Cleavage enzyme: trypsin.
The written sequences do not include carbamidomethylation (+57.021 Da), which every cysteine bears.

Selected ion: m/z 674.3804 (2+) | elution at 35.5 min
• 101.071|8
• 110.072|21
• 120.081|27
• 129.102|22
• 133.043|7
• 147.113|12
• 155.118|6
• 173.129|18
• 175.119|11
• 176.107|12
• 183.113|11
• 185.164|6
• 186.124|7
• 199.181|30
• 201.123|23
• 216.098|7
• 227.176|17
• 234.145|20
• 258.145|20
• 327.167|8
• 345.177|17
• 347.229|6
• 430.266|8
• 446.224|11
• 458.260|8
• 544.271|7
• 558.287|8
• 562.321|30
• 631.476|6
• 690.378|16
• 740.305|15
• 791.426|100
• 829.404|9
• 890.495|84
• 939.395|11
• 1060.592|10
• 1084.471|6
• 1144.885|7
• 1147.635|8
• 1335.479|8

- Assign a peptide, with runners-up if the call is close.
  LSSGLVTQSQISK (almost certain)

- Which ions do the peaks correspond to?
  - Imm-Q, 101.071
- y1-H2O, 129.102
- y1, 147.113
- a2, 173.129
- b2-H2O, 183.113
- b2, 201.123
- int(QS), 216.098
- y2, 234.145
- int(SGL), 258.145
- b4-H2O, 327.167
- b4, 345.177
- y3, 347.229
- a5, 430.266
- b5, 458.260
- y5, 562.321
- y6, 690.378
- y7, 791.426
- y8, 890.495
- y10, 1060.592
- y11, 1147.635

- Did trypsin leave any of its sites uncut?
  Zero missed sites.

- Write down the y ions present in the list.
  y1, y2, y3, y5, y6, y7, y8, y10 and y11.

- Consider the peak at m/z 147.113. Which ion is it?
  m/z 147.113, ion y1, the last residue (K), charge 1+.

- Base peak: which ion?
  The identity of the m/z 791.426 peak is y7: the last 7 residues (TQSQISK), charge 1+.